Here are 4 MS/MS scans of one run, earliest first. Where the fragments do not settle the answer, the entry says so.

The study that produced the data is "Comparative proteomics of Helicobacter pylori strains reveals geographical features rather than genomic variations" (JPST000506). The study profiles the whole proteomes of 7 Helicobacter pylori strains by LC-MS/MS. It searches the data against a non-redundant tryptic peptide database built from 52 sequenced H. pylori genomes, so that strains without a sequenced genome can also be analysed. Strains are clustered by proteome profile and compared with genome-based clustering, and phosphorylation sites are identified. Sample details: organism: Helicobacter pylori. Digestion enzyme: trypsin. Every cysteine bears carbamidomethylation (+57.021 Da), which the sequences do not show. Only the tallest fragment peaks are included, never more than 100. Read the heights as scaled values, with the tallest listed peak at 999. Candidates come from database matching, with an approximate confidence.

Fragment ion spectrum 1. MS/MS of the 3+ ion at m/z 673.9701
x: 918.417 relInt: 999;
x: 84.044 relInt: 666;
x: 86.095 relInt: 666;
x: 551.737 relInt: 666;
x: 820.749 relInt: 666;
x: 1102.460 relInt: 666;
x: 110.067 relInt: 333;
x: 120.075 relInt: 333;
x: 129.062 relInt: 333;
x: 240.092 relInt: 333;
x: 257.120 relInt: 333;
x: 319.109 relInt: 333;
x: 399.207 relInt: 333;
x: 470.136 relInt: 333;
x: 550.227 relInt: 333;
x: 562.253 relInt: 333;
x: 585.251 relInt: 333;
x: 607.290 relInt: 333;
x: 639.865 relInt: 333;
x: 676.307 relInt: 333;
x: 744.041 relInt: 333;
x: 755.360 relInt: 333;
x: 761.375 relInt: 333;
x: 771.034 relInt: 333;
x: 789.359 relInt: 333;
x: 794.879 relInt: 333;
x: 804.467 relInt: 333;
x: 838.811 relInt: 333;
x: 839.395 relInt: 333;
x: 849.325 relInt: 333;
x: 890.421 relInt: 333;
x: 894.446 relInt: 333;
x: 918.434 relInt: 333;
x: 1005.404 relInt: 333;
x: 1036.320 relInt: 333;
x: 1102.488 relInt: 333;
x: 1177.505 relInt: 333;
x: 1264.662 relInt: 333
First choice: DKAYLSDGAT[+79.9663]LEKASY[+79.9663]K, probability 0.15; DKAY[+79.9663]LSDGATLEKASY[+79.9663]K, probability 0.10; DKAYLS[+79.9663]DGATLEKASY[+79.9663]K, probability 0.05; something unlisted, probability 0.70
The doubt is over which residue is modified.
Annotated peaks for the leading candidate: 84.044 (E-18 immonium), 86.095 (L/I immonium), 550.227 (y8^2+), 676.307 (y5), 918.434 (y7)

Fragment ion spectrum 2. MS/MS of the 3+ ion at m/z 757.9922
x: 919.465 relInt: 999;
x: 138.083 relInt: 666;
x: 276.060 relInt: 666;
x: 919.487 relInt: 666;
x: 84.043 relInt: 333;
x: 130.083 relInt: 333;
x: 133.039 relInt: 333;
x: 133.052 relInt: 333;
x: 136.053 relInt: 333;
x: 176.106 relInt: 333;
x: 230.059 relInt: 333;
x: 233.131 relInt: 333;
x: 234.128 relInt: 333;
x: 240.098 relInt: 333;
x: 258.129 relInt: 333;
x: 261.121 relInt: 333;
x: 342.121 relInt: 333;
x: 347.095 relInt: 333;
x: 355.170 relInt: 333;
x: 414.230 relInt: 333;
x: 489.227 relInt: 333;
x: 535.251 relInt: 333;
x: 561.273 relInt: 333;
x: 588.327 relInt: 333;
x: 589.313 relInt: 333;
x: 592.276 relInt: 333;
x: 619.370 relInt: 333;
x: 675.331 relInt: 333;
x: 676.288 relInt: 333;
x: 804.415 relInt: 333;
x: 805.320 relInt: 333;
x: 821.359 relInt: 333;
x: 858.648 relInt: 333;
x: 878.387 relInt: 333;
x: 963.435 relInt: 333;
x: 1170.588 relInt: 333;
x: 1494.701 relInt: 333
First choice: CDAGIM[+15.9949]ISAS[+79.9663]HNPFEDNGIK, probability 0.35; CDAGIM[+15.9949]IS[+79.9663]ASHNPFEDNGIK, probability 0.25; something unlisted, probability 0.40
The doubt is over which residue is modified.
Annotated peaks for the leading candidate: 276.060 (b2), 414.230 (y4-17), 675.331 (y6), 878.387 (y15^2+), 919.465 (y8), 963.435 (y17^2+)

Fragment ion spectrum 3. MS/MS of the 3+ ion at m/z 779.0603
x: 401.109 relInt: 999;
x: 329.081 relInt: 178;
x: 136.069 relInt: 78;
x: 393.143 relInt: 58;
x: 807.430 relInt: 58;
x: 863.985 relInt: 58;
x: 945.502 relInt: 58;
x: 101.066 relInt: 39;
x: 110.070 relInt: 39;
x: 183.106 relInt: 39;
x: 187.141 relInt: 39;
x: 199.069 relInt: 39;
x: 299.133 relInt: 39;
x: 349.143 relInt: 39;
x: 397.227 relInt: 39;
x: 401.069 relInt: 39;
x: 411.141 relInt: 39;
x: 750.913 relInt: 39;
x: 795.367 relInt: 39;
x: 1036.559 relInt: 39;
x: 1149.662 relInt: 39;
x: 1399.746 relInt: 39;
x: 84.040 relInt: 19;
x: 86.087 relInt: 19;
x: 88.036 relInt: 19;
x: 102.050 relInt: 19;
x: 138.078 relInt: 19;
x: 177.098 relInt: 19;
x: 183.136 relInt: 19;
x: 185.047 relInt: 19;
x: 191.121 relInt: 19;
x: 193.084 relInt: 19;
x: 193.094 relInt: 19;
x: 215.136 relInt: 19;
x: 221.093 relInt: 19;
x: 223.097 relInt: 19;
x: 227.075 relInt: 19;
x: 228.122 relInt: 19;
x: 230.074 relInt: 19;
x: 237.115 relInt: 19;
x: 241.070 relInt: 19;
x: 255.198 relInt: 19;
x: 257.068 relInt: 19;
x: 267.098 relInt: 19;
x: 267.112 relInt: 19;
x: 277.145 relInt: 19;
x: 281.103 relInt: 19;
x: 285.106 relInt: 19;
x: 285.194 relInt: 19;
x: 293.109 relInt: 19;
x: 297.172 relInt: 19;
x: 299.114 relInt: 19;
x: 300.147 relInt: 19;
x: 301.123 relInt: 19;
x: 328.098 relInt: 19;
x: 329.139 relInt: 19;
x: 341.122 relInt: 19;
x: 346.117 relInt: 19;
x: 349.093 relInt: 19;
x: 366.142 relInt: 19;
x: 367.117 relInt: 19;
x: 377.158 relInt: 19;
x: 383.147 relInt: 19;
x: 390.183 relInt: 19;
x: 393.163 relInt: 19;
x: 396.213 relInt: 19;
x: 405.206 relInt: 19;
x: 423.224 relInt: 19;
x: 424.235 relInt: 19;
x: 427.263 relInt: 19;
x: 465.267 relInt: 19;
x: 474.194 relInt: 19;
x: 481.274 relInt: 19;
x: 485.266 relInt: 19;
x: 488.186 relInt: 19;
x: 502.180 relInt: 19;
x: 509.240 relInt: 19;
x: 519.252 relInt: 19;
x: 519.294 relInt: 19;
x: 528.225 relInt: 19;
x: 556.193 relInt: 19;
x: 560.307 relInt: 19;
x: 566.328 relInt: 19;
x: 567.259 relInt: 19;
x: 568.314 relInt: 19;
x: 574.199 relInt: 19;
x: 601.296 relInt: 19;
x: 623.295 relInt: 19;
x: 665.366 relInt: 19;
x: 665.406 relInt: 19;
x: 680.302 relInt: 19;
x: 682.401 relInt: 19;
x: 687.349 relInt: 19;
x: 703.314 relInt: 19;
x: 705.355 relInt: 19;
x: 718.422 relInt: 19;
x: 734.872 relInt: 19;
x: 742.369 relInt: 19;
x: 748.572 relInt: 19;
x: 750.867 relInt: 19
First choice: unassigned

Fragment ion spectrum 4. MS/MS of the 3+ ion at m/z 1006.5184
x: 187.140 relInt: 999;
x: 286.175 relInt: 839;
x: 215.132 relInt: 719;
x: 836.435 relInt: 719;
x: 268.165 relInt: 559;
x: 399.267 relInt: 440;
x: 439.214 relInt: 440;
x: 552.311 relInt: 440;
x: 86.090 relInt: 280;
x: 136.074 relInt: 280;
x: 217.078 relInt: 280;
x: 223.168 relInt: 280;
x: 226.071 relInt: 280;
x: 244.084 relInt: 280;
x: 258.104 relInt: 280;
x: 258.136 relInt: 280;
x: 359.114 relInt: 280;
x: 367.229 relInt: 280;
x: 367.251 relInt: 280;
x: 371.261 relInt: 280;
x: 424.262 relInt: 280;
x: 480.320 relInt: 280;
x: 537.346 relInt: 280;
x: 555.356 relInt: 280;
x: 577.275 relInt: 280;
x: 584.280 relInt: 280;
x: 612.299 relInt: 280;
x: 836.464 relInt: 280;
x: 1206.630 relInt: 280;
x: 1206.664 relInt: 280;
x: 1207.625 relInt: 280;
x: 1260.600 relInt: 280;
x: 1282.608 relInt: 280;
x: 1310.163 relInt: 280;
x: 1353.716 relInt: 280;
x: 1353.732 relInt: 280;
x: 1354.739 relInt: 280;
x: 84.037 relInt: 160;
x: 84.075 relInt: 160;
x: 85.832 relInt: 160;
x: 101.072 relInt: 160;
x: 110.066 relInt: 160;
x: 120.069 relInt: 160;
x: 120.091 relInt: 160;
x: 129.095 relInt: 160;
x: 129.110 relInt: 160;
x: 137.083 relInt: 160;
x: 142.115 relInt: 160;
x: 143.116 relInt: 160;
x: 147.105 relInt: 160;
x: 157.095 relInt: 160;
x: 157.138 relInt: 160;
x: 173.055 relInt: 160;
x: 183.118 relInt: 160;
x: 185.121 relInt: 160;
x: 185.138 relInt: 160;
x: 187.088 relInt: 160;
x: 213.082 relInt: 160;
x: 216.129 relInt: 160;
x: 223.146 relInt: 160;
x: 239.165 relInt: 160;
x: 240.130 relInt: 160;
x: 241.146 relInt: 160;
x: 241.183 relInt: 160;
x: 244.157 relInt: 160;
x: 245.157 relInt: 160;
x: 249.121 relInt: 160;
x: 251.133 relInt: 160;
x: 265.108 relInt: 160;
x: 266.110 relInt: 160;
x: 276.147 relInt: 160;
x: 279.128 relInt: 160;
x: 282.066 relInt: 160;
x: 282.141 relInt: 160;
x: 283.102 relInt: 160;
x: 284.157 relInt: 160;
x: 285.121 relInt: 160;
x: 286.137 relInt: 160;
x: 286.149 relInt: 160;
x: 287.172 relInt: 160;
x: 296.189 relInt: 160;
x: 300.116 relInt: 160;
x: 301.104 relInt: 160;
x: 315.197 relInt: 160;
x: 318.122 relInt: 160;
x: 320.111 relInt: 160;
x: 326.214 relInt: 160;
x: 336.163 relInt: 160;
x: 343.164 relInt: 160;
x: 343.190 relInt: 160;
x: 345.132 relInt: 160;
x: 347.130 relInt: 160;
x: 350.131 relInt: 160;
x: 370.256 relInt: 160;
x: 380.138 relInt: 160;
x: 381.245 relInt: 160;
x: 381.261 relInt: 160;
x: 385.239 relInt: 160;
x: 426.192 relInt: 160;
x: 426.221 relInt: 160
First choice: unidentified